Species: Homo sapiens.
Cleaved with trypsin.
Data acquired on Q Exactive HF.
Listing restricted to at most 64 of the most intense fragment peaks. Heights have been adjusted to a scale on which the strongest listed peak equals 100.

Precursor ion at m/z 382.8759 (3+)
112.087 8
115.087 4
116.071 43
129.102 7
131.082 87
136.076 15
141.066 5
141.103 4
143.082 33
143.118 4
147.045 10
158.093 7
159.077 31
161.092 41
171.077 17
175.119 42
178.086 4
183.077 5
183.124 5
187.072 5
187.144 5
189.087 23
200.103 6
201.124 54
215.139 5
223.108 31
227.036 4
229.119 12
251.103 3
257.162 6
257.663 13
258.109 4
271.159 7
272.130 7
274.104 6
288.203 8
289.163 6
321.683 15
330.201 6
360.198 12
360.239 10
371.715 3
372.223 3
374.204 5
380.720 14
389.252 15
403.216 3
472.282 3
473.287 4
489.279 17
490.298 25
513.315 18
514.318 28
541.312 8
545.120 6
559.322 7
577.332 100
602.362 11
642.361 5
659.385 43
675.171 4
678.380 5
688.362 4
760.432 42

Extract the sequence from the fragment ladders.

The 3+ precursor ion, m/z 382.8759, has neutral mass 1145.606 Da.

y fragments, read from the C-terminus, starting with one water and one proton (19.018):
y1 175.119: +156.101 = R
y2 360.239: +185.120 = K(+57.02)
y3 489.279: +129.040 = E
y4 602.362: +113.083 = L/I
y5 659.385: +57.023 = G
y6 760.432: +101.047 = T
End of the y ladder to MH+: 386.18 = an open gap

We read the b series from the N-terminus, starting from a proton (1.007):
b2 159.077: +158.070 = possibly A + S, or G + T (order not shown)
b3 274.104: +115.027 = D

Across the two ladders, b 274.104 to the complement of y 760.432: 113.08 = L/I

Result: [gap 158.070]DLTGLEK(cam)R, incomplete where a mass is shown. Leu and Ile weigh the same, so both are written L.

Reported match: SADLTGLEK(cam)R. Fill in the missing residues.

SA accounts for the 158.070 gap (calc. 158.069).
The whole peptide comes to 1145.604 Da, against 1145.606 measured.

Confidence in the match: fairly confident
Peak assignments:
  175.119 y1
  360.239 y2
  489.279 y3
  602.362 y4
  659.385 y5
  760.432 y6
  380.720 y6²⁺
  159.077 b2
  274.104 b3
  158.093 y1-NH3
  642.361 y5-NH3
  321.683 y5-NH3²⁺
  371.715 y6-H2O²⁺
  141.066 b2-H2O
  131.082 a2
  112.087 Imm-R-NH3